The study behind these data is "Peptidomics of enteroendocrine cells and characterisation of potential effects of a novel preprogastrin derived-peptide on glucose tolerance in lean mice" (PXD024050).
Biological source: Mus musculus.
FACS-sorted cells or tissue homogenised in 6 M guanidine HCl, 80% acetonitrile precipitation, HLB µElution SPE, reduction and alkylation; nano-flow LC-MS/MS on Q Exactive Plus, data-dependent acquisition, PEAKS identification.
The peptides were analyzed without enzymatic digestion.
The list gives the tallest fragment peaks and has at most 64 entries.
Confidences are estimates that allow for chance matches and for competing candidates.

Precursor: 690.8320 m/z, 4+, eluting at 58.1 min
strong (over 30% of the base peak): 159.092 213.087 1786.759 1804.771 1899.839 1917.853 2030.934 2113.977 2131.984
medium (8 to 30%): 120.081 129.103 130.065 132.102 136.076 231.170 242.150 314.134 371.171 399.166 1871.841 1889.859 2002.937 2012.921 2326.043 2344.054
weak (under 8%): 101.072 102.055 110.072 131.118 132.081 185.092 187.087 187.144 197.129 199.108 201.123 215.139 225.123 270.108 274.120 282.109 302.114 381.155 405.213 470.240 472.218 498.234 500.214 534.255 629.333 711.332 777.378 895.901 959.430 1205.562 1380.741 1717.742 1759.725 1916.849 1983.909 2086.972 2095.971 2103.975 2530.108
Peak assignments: 132.102 = y1 | 231.170 = y2 | 629.333 = y5 | 242.150 = b2 | 405.213 = b3 | 534.255 = b4 | 777.378 = b6 | 1205.562 = b10 | 1717.742 = b15 | 1804.771 = b16 | 1917.853 = b17 | 959.430 = b17++ | 2030.934 = b18 | 2131.984 = b19 | 711.332 = b19+++ | 2344.054 = b21 | 225.123 = b2-NH3 | 1786.759 = b16-H2O | 1899.839 = b17-H2O | 2012.921 = b18-H2O | 2113.977 = b19-H2O | 2326.043 = b21-H2O | 1889.859 = a17 | 2002.937 = a18 | 185.092 = int. PD-CO | 187.144 = int. IT-CO | 197.129 = int. IT-H2O | 199.108 = int. TP | 201.123 = int. SL | 213.087 = int. PD | 215.139 = int. IT | 274.120 = int. DW-CO | 302.114 = int. DW | 314.134 = int. TPD | 399.166 = int. PDW | 498.234 = int. PDWV | 500.214 = int. TPDW | 101.072 = imm(Q) | 102.055 = imm(E) | 110.072 = imm(H) | 120.081 = imm(F) | 136.076 = imm(Y) | 159.092 = imm(W)
Peptide call: LQYEKDGSFHHTC[Carbamidomethyl]GGSLITPDWVL
Match confidence: 99%
Calculated monoisotopic mass: 2759.3014 Da; Precursor mass error: -0.9 ppm; Intensity explained: 84%; Backbone bonds with an ion: 13 of 23; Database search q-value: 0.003; Source protein: Chymotrypsin-like elastase family member 3B (Cela3b, Q9CQ52); Protein's organism: Mus musculus; Neutral mass: 2759.299 Da; Order not fixed by the main ion series: L1-Q2, K5-D6, G7-H10, H11-G15, P20-D21